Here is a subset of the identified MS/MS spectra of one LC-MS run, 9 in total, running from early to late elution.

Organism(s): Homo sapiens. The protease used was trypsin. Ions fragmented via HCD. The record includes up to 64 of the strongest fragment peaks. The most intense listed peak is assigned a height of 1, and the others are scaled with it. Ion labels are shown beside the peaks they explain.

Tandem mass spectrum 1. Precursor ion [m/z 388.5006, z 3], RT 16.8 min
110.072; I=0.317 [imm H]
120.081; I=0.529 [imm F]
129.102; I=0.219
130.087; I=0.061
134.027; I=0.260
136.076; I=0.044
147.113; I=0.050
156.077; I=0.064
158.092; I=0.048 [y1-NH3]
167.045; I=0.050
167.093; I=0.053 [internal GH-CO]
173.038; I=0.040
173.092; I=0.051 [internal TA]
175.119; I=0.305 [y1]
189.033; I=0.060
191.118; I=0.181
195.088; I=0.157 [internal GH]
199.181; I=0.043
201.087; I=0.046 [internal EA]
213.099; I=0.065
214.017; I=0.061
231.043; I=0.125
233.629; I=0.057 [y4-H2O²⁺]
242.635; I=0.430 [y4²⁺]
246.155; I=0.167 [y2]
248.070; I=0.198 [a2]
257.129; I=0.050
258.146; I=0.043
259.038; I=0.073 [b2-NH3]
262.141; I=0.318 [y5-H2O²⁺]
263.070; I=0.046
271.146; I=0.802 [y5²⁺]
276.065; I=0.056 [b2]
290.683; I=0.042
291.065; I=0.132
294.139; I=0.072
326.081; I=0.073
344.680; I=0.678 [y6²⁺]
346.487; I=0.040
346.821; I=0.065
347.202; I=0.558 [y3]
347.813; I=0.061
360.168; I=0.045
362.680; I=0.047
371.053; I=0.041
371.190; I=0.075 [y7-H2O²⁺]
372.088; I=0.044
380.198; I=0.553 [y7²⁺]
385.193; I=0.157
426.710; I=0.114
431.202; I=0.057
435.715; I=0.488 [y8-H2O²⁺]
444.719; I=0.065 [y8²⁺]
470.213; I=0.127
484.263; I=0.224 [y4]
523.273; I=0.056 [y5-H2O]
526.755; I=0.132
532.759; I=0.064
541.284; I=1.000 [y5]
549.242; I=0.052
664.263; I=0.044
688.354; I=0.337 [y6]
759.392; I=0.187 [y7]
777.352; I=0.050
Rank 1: N[+0.9840]C[+57.0215]EAFGHTAR
Probability correct: 99%
Monoisotopic mass: 1162.4826 Da
Share of listed intensity explained: 73%
Species: Homo sapiens
Stretches of unproven order: N1-C2

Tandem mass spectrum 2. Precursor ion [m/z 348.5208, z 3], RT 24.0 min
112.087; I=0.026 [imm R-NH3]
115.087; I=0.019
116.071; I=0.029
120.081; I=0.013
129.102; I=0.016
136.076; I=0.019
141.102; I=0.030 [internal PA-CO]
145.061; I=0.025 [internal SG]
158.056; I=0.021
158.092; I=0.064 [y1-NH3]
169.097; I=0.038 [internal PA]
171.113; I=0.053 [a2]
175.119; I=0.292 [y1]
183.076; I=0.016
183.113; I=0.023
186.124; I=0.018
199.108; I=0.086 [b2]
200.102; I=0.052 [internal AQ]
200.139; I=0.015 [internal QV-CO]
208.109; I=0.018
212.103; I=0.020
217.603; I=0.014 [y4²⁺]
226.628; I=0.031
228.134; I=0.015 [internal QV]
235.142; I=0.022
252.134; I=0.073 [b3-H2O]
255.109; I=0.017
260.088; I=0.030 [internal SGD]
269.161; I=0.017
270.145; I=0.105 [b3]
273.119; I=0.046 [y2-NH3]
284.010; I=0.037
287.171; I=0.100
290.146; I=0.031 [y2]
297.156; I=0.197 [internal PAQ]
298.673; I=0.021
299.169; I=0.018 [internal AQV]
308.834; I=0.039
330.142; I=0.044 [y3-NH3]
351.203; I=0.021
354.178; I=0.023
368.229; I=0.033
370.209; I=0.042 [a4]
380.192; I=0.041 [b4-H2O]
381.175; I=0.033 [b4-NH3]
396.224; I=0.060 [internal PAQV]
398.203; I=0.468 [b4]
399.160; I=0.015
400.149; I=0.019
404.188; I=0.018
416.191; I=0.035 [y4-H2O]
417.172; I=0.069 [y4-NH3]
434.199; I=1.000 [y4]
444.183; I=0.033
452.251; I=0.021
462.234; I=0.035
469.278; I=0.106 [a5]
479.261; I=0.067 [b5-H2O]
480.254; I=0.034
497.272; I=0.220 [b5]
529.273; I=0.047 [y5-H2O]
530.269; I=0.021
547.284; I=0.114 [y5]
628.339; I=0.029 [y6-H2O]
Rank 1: TPAQVLSGDR
Probability correct: 99%
Monoisotopic mass: 1042.5407 Da
Share of listed intensity explained: 82%
Species: Homo sapiens
Stretches of unproven order: T1-P2, S7-G8

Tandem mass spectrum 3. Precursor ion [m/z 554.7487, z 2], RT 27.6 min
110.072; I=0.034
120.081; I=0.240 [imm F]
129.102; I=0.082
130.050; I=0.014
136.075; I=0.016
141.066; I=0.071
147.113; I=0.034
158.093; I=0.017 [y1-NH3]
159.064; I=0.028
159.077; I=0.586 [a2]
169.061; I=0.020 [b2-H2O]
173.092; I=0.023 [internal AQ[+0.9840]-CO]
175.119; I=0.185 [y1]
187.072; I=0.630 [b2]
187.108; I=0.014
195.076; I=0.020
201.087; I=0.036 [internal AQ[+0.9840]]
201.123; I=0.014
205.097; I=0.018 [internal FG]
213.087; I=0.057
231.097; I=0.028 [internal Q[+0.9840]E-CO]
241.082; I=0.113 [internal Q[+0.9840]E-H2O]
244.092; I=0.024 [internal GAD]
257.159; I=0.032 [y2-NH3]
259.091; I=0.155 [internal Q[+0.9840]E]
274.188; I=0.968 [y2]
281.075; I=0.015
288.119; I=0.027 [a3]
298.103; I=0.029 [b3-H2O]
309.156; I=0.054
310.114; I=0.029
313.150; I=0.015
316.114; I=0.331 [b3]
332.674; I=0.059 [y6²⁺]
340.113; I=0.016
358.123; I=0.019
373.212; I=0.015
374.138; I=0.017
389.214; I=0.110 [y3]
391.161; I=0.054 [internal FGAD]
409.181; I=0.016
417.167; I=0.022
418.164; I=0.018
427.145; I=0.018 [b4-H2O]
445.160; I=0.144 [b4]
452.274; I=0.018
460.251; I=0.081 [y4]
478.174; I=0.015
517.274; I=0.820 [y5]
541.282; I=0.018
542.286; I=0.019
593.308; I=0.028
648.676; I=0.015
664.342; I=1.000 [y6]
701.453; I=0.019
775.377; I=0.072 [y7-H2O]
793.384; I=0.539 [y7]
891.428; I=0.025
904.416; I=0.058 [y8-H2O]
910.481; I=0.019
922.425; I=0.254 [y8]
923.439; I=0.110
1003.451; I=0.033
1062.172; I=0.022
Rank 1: DAQ[+0.9840]EFGADVR
Probability correct: 99%
Monoisotopic mass: 1107.4833 Da
Share of listed intensity explained: 87%
Species: Homo sapiens
Stretches of unproven order: D1-A2

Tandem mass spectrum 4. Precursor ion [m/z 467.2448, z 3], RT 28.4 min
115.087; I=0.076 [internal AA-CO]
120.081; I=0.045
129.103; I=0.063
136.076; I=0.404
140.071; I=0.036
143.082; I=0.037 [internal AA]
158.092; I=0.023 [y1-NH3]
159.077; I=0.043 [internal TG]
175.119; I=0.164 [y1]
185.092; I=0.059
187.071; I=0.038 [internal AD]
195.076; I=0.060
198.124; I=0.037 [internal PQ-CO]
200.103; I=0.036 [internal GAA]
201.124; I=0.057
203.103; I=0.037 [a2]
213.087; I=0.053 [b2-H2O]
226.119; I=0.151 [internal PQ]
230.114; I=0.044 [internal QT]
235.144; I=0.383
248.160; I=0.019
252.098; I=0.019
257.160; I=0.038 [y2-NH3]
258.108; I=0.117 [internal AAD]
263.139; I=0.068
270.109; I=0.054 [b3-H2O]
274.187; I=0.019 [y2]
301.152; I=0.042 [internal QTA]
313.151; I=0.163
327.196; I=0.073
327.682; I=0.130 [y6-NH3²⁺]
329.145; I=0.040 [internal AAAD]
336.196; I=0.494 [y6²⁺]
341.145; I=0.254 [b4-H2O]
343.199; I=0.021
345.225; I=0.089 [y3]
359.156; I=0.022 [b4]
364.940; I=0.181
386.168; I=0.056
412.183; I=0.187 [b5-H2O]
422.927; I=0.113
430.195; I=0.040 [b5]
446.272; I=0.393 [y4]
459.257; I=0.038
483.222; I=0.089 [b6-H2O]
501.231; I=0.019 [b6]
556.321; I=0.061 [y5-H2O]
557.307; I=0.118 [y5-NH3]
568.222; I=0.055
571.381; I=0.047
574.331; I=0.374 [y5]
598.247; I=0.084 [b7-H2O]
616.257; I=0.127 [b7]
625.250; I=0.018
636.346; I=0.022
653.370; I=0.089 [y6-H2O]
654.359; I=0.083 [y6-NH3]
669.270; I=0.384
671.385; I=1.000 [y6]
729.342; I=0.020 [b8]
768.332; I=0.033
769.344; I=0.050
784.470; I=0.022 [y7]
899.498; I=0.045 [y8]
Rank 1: Q[+0.9840]TGAAADIPQTAVR
Probability correct: 99%
Monoisotopic mass: 1398.7103 Da
Share of listed intensity explained: 66%
Species: Homo sapiens
Stretches of unproven order: Q1-A4

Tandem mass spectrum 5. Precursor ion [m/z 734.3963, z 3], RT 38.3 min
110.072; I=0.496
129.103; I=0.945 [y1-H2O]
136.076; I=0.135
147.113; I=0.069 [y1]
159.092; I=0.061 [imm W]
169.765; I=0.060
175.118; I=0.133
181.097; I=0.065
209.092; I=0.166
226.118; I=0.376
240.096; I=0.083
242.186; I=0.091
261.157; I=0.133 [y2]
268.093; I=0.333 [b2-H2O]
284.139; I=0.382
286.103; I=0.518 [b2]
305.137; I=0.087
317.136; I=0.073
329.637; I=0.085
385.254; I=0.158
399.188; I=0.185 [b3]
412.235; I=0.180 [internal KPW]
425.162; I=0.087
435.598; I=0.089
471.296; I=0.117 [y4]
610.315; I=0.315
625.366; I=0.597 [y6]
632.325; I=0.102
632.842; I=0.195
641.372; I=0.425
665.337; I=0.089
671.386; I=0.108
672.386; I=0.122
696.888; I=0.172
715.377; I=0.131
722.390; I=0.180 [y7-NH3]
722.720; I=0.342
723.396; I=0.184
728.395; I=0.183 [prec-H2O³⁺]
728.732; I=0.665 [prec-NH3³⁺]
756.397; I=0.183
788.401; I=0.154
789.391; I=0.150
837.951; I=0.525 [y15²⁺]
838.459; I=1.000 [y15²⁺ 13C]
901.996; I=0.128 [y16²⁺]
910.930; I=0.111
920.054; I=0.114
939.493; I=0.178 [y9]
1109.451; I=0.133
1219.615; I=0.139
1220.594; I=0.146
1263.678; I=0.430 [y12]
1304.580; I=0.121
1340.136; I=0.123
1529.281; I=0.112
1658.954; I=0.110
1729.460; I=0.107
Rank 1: [+42.0106]-ENLKPWKPRAEANPGPLNK
Probability correct: 99%
Monoisotopic mass: 2200.1753 Da
Share of listed intensity explained: 50%
Stretches of unproven order: E1-N2, P5-K7, P8-A10, E11-N13, P14-G15, P16-L17

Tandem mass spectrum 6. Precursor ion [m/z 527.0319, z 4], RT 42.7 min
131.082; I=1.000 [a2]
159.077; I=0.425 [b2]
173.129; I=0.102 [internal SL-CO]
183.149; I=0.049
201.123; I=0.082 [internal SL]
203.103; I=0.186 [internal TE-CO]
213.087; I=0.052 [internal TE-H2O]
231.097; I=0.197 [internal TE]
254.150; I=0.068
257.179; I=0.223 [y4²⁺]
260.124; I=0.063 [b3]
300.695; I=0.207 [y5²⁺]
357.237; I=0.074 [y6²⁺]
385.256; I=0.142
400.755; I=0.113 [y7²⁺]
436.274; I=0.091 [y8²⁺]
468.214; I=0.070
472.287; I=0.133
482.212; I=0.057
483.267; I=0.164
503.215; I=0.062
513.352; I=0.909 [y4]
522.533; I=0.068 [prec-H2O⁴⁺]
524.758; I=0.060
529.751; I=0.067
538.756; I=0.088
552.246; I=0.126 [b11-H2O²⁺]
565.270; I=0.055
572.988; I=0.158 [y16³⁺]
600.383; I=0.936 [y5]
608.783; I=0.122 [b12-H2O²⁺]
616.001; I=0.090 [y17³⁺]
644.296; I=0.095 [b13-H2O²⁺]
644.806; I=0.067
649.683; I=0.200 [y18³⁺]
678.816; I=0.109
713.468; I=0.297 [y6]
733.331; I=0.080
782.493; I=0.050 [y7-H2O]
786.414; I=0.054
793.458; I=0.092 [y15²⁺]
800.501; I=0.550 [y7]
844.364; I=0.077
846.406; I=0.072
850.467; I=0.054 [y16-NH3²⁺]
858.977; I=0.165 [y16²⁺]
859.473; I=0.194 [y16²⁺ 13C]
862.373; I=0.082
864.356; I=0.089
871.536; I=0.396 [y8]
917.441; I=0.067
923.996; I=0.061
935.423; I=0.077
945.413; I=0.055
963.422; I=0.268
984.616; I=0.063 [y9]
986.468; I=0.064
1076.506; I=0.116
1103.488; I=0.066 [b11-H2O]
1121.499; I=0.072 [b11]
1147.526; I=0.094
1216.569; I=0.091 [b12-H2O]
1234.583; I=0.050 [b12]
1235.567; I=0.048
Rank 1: SATEMSDRGSVLASLSPLRK
Probability correct: 99%
Monoisotopic mass: 2104.0947 Da
Share of listed intensity explained: 75%
Stretches of unproven order: S1-A2, S6-V11, P17-K20

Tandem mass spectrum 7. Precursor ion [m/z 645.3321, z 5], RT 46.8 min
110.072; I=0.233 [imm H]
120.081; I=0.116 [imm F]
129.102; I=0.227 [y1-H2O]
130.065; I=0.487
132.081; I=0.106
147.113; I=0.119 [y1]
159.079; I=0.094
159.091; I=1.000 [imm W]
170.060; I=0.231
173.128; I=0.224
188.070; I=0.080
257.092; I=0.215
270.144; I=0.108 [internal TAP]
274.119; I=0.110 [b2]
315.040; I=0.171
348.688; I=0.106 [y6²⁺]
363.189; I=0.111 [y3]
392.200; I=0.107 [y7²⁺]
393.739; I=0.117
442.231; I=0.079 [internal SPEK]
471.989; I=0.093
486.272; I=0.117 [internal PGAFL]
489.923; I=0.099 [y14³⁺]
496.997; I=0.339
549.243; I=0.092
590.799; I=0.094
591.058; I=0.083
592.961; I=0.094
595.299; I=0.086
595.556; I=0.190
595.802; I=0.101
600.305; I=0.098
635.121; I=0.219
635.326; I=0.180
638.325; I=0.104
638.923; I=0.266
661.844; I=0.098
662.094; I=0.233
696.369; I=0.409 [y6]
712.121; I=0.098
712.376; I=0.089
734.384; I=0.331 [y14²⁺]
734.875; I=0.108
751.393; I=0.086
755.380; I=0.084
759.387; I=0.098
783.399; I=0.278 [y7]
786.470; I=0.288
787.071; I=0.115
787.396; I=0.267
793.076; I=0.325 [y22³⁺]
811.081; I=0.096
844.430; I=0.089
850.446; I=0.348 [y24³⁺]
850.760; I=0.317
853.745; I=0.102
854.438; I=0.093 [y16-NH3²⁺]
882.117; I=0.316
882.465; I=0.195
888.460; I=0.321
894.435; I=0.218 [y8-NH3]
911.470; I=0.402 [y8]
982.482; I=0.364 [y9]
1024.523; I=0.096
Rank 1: WSSSLLTAPSFHSPEKPGAFLAQSPHVSEK
Probability correct: 85%
Monoisotopic mass: 3221.6146 Da
Share of listed intensity explained: 44%
Species: Homo sapiens
Stretches of unproven order: W1-S2, S3-L6, T7-A8, P9-K16, P17-L21, P25-V27, S28-E29

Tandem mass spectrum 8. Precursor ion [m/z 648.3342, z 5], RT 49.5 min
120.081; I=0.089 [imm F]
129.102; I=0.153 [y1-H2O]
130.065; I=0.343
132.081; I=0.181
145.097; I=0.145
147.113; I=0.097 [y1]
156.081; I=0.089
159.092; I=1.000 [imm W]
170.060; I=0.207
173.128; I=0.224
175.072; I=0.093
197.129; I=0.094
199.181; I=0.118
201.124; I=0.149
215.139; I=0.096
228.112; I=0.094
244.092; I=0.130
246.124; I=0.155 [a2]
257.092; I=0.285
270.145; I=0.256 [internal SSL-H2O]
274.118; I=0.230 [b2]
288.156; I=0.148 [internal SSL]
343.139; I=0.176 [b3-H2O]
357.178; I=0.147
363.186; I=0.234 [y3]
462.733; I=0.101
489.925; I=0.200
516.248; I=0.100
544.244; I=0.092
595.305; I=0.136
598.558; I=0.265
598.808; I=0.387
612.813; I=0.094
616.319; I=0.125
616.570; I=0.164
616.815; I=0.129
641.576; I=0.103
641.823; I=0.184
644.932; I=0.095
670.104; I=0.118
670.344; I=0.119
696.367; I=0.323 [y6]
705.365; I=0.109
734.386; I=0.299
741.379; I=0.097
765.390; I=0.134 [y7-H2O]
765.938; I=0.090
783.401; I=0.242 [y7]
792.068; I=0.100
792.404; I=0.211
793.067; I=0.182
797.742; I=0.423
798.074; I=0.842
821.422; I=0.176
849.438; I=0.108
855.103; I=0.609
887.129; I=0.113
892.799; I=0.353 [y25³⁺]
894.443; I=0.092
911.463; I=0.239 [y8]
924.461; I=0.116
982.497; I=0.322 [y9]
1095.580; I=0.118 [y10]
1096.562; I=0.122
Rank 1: WSSSLLAAPSFHSPEKLGVFLAQSPHVSEK picked at isotope +1
Probability correct: 90%
Monoisotopic mass: 3235.6666 Da
Share of listed intensity explained: 33%
Species: Homo sapiens
Stretches of unproven order: W1-S2, S3-L5, L6-F20, P25-V27, S28-E29

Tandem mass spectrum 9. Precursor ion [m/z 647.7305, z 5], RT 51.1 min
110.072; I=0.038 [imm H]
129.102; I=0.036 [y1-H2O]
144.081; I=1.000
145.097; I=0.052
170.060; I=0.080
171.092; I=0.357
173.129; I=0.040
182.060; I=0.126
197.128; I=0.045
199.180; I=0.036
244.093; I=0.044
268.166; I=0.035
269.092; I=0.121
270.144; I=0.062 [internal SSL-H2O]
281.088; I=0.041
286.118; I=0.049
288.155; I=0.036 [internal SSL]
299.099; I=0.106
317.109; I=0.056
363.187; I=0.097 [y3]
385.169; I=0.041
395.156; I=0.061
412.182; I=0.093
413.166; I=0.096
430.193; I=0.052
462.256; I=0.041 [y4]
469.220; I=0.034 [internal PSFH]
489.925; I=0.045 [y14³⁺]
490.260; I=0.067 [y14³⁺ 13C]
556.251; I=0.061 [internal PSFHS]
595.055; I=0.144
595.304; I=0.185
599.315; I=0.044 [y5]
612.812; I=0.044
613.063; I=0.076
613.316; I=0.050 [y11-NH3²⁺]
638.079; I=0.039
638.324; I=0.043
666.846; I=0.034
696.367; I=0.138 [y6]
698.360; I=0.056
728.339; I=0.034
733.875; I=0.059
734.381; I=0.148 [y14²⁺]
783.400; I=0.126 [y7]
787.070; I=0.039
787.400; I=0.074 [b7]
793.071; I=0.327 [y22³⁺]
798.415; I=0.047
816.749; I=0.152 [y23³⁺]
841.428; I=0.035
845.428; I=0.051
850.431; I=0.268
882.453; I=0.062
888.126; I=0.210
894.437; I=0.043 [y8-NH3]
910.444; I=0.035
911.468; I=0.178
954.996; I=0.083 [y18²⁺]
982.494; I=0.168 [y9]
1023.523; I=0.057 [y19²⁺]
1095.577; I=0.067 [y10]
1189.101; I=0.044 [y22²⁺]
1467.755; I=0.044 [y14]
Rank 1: [+42.0106]-WSSSLLAAPSFHSPEKPGAFLAQSPHVSEK
Probability correct: 90%
Monoisotopic mass: 3233.6146 Da
Share of listed intensity explained: 33%
Stretches of unproven order: W1-A7, P9-F11, S13-K16, P17-F20, A22-Q23, S28-K30